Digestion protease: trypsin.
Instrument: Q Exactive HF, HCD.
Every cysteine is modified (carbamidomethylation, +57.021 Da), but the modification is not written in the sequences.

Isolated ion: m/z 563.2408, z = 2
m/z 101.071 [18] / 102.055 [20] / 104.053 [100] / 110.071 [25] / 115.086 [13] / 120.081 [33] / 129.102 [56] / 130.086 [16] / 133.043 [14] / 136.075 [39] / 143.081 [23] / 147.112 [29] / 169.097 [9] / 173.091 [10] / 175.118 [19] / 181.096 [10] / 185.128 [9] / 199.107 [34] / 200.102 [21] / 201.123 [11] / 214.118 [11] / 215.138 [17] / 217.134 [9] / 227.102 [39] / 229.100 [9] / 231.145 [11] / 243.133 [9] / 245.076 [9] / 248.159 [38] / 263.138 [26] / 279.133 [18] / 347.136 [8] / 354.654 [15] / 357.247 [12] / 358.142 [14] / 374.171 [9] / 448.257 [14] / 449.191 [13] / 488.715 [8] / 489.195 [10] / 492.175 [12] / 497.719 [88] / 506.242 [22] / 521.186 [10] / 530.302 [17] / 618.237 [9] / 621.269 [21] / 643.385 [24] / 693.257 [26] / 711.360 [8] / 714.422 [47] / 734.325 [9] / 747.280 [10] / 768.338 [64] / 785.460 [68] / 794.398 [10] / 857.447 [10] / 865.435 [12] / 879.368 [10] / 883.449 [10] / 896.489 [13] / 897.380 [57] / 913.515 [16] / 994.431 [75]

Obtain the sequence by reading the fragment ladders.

Given a precursor m/z of 563.2408 and a charge of 2+, the neutral mass equals 1124.467 Da.

For the y series, read from the C-terminus and start from water plus a proton (19.018):
y1 147.112: +128.094 = K
y2 248.159: +101.047 = T
y4 506.242: +258.083 = a gap consistent with E + E
y5 621.269: +115.027 = D
y6 768.338: +147.069 = F
y7 897.380: +129.042 = E
y8 994.431: +97.051 = P
Taking the last y ion from MH+ leaves 131.04 = M

b series (read from the N-terminus; start 1.007, a proton):
b2 229.100: +228.093 = a gap (could be D + L/I, or E + V, or M + P, or N + N, in either order)
b3 358.142: +129.042 = E

Result: MPEFD<258.083>TK, incomplete where a mass is shown.

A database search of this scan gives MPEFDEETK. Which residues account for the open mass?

EE accounts for the 258.083 gap (calc. 258.085).
Peptide mass: 1124.470 Da (calculated).

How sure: near certain, 99%
Marked peaks: 147.11 y1 +K, 248.16 y2 +T, 506.24 y4 +EE, 621.27 y5 +D, 768.34 y6 +F, 897.38 y7 +E, 449.19 y7++, 994.43 y8 +P, 497.72 y8++, 229.10 b2 +MP, 358.14 b3 +E, 129.10 y1-H2O, 130.09 y1-NH3, 879.37 y7-H2O, 488.72 y8-H2O++, 199.11 int PE-CO, 227.10 int PE, 245.08 int DE, 374.17 int PEF, 489.20 int PEFD, 521.19 int EFDE, 618.24 int PEFDE, 747.28 int PEFDEE, 102.06 immonium E, 104.05 immonium M, 120.08 immonium F